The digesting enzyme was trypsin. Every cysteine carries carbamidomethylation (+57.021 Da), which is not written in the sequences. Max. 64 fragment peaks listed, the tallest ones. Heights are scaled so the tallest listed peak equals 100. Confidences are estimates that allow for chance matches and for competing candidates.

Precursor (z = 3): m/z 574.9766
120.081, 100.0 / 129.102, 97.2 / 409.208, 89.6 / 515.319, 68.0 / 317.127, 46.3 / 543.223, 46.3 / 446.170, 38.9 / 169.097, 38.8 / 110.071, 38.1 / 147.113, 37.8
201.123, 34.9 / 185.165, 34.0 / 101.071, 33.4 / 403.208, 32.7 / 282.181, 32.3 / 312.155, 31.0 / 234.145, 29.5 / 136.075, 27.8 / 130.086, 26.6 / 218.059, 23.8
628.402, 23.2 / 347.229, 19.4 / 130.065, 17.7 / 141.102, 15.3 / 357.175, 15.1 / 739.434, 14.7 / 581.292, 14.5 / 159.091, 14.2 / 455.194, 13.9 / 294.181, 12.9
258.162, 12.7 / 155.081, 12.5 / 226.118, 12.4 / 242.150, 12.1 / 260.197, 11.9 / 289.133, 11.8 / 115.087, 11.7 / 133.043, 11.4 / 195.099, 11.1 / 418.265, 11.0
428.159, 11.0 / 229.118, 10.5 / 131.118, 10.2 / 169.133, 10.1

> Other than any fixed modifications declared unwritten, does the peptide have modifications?
No.

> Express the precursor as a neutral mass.
Neutral mass: 1721.908 Da; formula: (m/z − 1.00728) × 3.

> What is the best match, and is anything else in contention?
  CGVEPPVDIQLPALSK	0.99

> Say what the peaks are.
101.071	Q immonium
129.102	y1-18
130.086	y1-17
133.043	a1
147.113	y1
201.123	y4-17^2+
218.059	b2
234.145	y2
258.162	y5^2+
282.181	int LPA
289.133	a3
294.181	int PPV
312.155	int PVD
317.127	b3
347.229	y3
357.175	int DIQ
409.208	int PPVD
418.265	y4
428.159	b4-18
446.170	b4
515.319	y5
543.223	b5
628.402	y6
739.434	y7-17

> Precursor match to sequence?
The deviation from the calculated m/z of 574.9747 is +3.3 ppm.

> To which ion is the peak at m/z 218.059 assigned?
m/z 218.059 is labelled b2, which refers to the first 2 residues (CG), charge 1+.

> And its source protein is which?
Alpha-1B-glycoprotein (A1bg, Q9EPH1), residues 98 to 113.